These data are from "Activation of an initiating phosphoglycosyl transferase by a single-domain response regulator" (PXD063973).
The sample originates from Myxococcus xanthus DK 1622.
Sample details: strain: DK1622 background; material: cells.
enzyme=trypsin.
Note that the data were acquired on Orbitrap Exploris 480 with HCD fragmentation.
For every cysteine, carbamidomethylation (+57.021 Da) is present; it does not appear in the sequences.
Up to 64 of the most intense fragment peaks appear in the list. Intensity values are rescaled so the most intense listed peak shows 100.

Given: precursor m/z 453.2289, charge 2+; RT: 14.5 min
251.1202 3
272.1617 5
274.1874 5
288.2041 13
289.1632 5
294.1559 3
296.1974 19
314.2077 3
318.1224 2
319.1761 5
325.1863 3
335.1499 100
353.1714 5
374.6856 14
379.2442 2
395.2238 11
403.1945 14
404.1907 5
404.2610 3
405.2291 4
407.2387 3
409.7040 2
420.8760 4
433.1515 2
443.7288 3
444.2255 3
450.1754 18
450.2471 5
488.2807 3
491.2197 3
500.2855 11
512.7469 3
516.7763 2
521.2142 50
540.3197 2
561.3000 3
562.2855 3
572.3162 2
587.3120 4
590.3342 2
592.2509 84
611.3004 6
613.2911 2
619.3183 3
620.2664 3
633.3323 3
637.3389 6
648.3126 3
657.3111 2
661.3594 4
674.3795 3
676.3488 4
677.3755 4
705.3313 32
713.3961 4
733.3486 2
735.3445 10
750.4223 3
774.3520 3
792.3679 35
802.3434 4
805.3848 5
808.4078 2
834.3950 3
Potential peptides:
1. LSIAAN(+0.98)CR	almost certain, 99%
PTMs: deamidation on N6
Formula: C36H64N12O13S
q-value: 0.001
Source protein: NADH dehydrogenase I, G subunit (MXAN_2728, Q1D8S8)
Position in protein: 28-35
Stretches of unproven order: C7-R8
Interpreted peaks: {"y2": 335.15, "y5": 592.25, "y4": 521.21, "y7": 792.37, "y6": 705.33, "b3-H2O": 296.20, "y3": 450.18, "y6++": 353.17, "internal-SIA": 272.16, "precursor-H2O++": 444.23, "b3": 314.21, "y7-H2O": 774.35, "y3-NH3": 433.15, "y2-NH3": 318.12}